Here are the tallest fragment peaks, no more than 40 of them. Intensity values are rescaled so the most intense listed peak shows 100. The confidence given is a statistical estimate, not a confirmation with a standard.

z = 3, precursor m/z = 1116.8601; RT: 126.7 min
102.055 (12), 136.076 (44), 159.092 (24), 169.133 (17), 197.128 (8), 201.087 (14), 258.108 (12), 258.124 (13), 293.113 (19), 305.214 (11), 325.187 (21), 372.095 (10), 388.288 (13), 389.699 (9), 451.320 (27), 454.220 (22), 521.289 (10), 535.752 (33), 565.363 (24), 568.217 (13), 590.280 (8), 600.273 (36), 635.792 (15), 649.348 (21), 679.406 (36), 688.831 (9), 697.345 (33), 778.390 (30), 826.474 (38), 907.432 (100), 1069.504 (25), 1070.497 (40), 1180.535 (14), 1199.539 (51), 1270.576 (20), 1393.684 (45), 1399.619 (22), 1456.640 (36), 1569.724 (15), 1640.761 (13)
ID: (tmtpro)-SEQEEYEAEGIAWEPVQY(ph)FNNK(tmtpro)
Conf.: 99%
Mods: a TMTpro tag on the N-terminus, phosphorylation on Y18 and a TMTpro tag on K22
Molecular formula: C135[13C]14H217N30[15N]4O51P
Monoisotopic mass: 3347.5521 Da
Mass error: +1.9 ppm
Share of listed intensity explained: 86%
Cleavages seen: 17 of 21
Organism: Homo sapiens
Measured neutral mass: 3347.558 Da
Order not shown by the fragments: S1-E2, W13-E14, P15-Q17
Peaks accounted for:
102.055: E immonium
136.076: Y immonium
159.092: W immonium
169.133: PV-CO internal
197.128: PV internal
201.087: EA internal
258.108: EQ internal
258.124: AW internal
293.113: EY internal
305.214: tag ion
325.187: PVQ internal
372.095: QY(ph) internal
451.320: y1
521.289: b2
565.363: y2
568.217: PVQY(ph) internal
649.348: b3
679.406: y3
688.831: y8-NH3 2+
697.345: y8 2+
778.390: b4
826.474: y4
907.432: b5
1069.504: y5
1070.497: b6
1180.535: y6-NH3
1199.539: b7
1270.576: b8
1393.684: y8
1399.619: b9
1456.640: b10
1569.724: b11
1640.761: b12

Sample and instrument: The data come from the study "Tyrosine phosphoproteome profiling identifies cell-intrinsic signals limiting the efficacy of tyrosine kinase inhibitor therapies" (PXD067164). The sample derives from Homo sapiens. Proteolytic enzyme: trypsin. Fragment spectra were generated by HCD and measured on Orbitrap Exploris 480.